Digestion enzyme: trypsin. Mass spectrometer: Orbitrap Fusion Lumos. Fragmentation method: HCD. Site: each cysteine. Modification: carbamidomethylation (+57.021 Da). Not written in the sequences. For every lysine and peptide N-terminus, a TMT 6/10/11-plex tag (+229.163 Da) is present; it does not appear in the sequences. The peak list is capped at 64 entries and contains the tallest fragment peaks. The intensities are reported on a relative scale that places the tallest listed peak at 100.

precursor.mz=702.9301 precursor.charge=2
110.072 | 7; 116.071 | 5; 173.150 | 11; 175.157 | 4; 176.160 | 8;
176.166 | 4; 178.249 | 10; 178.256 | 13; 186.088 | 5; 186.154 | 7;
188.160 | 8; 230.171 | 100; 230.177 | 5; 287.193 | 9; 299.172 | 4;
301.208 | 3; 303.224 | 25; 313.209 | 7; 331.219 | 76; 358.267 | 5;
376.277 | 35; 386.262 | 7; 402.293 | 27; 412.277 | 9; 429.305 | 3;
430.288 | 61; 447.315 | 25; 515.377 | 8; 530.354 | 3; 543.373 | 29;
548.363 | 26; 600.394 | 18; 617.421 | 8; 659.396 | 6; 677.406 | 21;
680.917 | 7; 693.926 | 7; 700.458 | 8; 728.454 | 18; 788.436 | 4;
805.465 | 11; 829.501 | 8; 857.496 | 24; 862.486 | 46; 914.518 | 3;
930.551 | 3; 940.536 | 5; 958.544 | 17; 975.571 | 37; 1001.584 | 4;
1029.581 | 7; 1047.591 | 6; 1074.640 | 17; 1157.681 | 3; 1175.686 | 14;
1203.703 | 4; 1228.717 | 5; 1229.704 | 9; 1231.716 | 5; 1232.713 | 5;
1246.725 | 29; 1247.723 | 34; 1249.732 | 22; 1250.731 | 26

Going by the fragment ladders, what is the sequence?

Neutral precursor mass: 1403.846 Da, from m/z 702.9301 at charge 2+.

y series, reading in from the C-terminus, initial value water plus a proton (19.018):
y1 376.277: +357.259 = K(+229.16)
y2 447.315: +71.038 = A
y3 548.363: +101.048 = T
y4 677.406: +129.043 = E
y5 805.465: +128.059 = Q
y6 862.486: +57.021 = G
y7 975.571: +113.085 = L/I
y8 1074.640: +99.069 = V
From the final y ion to the full peptide (MH+): 330.21 = T with the terminal +229.16

The b series goes from the N-terminus, and its starting value is a proton (1.007):
b1 331.219: +330.212 = T with the terminal +229.16
b2 430.288: +99.069 = V
b3 543.373: +113.085 = L/I
b4 600.394: +57.021 = G
b5 728.454: +128.060 = Q
b6 857.496: +129.042 = E
b7 958.544: +101.048 = T
b8 1029.581: +71.037 = A
Taking water and the last b ion from MH+ leaves 357.26 = K(+229.16)

With a calculated mass of 1403.839 Da, TVLGQETAK is the matched peptide. Note that the steps do not separate L from I.

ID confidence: 0.99
Marked peaks: 376.277 y1, 447.315 y2, 548.363 y3, 677.406 y4, 805.465 y5, 862.486 y6, 975.571 y7, 1074.640 y8, 331.219 b1, 430.288 b2, 543.373 b3, 600.394 b4, 728.454 b5, 857.496 b6, 958.544 b7, 1029.581 b8, 358.267 y1-H2O, 429.305 y2-H2O, 530.354 y3-H2O, 659.396 y4-H2O, 788.436 y5-NH3, 412.277 b2-H2O, 940.536 b7-H2O, 303.224 a1, 402.293 a2, 515.377 a3, 700.458 a5, 829.501 a6, 930.551 a7, 1001.584 a8, 693.926 prec-H2O++, 186.088 int. GQ, 299.172 int. LGQ, 230.171 tag ion